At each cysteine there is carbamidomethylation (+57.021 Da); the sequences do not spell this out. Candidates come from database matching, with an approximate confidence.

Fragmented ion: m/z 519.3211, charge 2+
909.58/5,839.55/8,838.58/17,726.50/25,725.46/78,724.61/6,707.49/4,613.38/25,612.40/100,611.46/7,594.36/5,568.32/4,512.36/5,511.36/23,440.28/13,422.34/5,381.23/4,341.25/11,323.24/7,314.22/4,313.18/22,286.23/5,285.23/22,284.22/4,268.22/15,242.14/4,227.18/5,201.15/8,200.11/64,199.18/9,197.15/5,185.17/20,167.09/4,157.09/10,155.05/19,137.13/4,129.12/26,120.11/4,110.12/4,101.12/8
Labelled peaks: 185.17 -> y1 | 284.22 -> y2 | 341.25 -> y3 | 440.28 -> y4 | 511.36 -> y5 | 612.40 -> y6 | 725.46 -> y7 | 838.58 -> y8 | 909.58 -> y9 | 129.12 -> b2 | 200.11 -> b3 | 313.18 -> b4 | 167.09 -> y1-H2O | 323.24 -> y3-H2O | 422.34 -> y4-H2O | 594.36 -> y6-H2O | 707.49 -> y7-H2O | 101.12 -> a2 | 285.23 -> a4 | 512.36 -> y5 13C | 613.38 -> y6 13C | 726.50 -> y7 13C | 839.55 -> y8 13C
Candidate: GAALITAVGVR[Label:13C(6)15N(4)]
ID confidence: 99%
Molecular formula: C39[13C]6H82N10[15N]4O13
Monoisotopic mass: 1036.6268 Da
Precursor error: +0.8 ppm
Intensity explained: 81%
From protein: Hexokinase-1 (HK1, P19367)
Protein positions: 900-910
Precursor neutral mass: 1036.628 Da

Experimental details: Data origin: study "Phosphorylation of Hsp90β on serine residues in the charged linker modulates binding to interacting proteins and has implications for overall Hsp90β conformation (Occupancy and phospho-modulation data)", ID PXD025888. Sample from Homo sapiens. The instrument was Orbitrap Fusion. MS2 resolution: low (0.5 m/z tolerance).